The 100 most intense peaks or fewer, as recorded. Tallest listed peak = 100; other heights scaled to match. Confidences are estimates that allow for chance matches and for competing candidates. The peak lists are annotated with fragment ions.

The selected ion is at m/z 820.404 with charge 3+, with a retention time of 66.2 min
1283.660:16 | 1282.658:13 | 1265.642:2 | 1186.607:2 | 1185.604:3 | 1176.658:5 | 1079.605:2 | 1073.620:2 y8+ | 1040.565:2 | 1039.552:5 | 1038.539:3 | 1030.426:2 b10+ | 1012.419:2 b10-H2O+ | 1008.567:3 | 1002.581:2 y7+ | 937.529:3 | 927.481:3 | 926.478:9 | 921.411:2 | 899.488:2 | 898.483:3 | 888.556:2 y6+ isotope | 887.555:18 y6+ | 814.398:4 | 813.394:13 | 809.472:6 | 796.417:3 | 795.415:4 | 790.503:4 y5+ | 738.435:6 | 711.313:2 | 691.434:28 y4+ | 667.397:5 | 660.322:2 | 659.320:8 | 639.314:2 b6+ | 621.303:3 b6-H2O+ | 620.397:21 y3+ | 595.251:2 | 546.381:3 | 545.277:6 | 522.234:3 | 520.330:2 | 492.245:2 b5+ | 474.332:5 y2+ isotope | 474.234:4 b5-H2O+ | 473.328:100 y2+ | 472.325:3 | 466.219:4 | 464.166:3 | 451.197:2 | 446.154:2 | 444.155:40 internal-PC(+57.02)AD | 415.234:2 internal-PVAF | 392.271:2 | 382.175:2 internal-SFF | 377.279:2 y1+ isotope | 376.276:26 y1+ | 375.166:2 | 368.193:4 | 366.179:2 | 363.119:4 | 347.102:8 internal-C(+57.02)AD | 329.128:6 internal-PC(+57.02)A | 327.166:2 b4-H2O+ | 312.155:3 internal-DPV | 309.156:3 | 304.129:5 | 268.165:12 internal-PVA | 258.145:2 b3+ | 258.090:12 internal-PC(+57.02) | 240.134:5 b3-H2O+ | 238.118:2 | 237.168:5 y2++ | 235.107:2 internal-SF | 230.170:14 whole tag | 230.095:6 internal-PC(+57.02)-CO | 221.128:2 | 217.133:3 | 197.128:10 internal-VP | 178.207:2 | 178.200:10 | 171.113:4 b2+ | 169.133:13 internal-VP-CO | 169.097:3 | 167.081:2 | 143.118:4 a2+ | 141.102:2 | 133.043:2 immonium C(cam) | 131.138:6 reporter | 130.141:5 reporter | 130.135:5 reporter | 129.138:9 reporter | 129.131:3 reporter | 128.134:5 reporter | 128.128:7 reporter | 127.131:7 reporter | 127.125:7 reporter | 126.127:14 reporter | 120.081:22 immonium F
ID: AVSSFFSGSC(+57.02)VPC(+57.02)ADPVAFPK(+229.16)
Probability: 0.99
Modifications: carbamidomethylation on C10, carbamidomethylation on C13 and a TMT 6/10/11-plex tag on K21 | Monoisotopic mass: 2458.1864 Da | Neutral mass: 2458.190 Da | Order not shown by the fragments: A1-V2, S4-F5, S7-C10, V11-C13

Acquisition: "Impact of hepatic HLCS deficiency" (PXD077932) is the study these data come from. Organism of origin: Mus musculus. Sample conditions: run type: fraction series; material: liver; genotype: Hlcs floxed; time: 24 h fasted; tmt mix: eGFP-injected control and iCre-injected Hlcs liver knockout; fraction: 6. The peptides result from digestion with trypsin. Data were collected with HCD fragmentation on Orbitrap Fusion Lumos.